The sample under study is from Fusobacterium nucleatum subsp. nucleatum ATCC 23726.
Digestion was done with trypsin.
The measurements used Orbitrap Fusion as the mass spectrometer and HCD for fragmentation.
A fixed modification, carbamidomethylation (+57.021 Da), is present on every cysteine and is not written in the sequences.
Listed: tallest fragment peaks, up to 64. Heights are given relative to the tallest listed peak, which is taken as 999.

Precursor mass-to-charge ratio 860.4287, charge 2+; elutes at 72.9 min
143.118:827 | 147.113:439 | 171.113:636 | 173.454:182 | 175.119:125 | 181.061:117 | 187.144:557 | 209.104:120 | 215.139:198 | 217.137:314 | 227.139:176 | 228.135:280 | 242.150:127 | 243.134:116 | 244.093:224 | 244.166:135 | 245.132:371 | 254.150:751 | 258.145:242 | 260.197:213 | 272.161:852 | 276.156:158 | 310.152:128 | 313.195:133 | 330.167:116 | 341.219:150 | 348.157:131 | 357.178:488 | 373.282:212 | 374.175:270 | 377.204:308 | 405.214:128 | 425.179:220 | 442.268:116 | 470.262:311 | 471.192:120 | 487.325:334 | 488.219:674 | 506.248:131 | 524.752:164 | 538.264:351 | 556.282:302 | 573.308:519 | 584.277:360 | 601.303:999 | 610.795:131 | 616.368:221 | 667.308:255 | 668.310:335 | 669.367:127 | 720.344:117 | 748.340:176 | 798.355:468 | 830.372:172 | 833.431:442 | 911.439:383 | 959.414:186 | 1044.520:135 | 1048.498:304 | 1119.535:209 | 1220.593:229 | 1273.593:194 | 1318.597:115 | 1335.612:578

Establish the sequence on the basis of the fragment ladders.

The precursor ion (m/z 860.4287, charge 2+) has a neutral mass of 1718.843 Da.

y-ion ladder, read starting at the C-terminus, from H2O plus a proton (19.018):
y1 147.113: +128.095 = K
y2 276.156: +129.043 = E
y3 377.204: +101.048 = T
y4 506.248: +129.044 = E
y6 798.355: +292.107 = tentatively E + Y, order unknown
y7 911.439: +113.084 = L/I
y8 1048.498: +137.059 = H
y9 1119.535: +71.037 = A
y10 1220.593: +101.058 = T
y11 1335.612: +115.019 = tentatively D
From the last y ion up to MH+: 384.24 = a gap, left open

The b ions, taken from the N-terminus, build up from a proton (1.007):
b2 171.113: +170.106 = tentatively A + V, or G + L/I, order unknown
b3 272.161: +101.048 = T

b 272.161 plus y 1335.612 differs from the neutral mass plus two protons by 113.08 = L/I

These steps get as far as (170.106 Da)TL(115.019 Da)TAHL(292.107 Da)ETEK, leaving the gaps open. Leu and Ile weigh the same, so both are written L.

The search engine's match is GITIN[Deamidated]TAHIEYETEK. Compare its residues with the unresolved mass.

170.106 Da is GI, whose residues add up to 170.106.
115.019 Da is N[Deamidated], whose residues add up to 115.027.
292.107 Da is EY, whose residues add up to 292.106.
Calculated mass 1718.836 Da; observed 1718.843 Da.

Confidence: 0.99
Peak labels:
272.16  b3
143.12  a2
254.15  b3-H2O
171.11  b2
1335.61  y11
187.14  internal-IT-CO
798.36  y6
147.11  y1
911.44  y7
668.31  y11++
377.20  y3
1048.50  y8
258.15  y2-H2O
1220.59  y10
425.18  internal-N[Deamidated]TAH
1119.54  y9
215.14  internal-IT
524.75  y8++
276.16  y2
244.17  a3
506.25  y4
610.80  y10++
310.15  internal-TAH
405.21  b8++
209.10  internal-AH
243.13  internal-IE
330.17  internal-TIN[Deamidated]